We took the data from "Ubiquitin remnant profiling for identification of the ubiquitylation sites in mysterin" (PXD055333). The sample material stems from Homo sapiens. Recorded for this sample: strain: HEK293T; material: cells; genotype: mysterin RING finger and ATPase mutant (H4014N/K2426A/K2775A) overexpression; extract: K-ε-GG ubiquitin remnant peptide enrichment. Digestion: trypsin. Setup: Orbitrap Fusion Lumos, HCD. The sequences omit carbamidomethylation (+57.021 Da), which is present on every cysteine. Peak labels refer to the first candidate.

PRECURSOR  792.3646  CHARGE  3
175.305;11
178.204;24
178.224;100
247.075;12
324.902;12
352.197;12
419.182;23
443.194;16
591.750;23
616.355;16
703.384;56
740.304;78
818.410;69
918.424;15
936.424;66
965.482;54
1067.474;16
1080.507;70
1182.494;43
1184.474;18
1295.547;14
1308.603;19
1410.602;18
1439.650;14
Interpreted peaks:
b6	740.304
y8	1080.507
y6	818.410
b8	936.424
y5	703.384
y7	965.482
b10	1182.494
b7^2+	419.182
b10^2+	591.750
b12	1410.602
y4	616.355
int PVMD	443.194
b9	1067.474
y11	1439.650
int MD	247.075
y5^2+	352.197
Rank 1: IACHEEPVMDLDFDSQK[GG]AR
Probability: 0.99
Elemental formula: C99H155N29O35S2 | Calculated monoisotopic mass: 2374.0682 Da | Bond coverage: 10 of 18 | Source protein: Guanine nucleotide-binding protein subunit beta-like protein 1 (GNB1L, Q9BYB4) | Protein positions: 204-222 | Species: Homo sapiens | Residues the ladder does not order: I1-E6, Q16-R19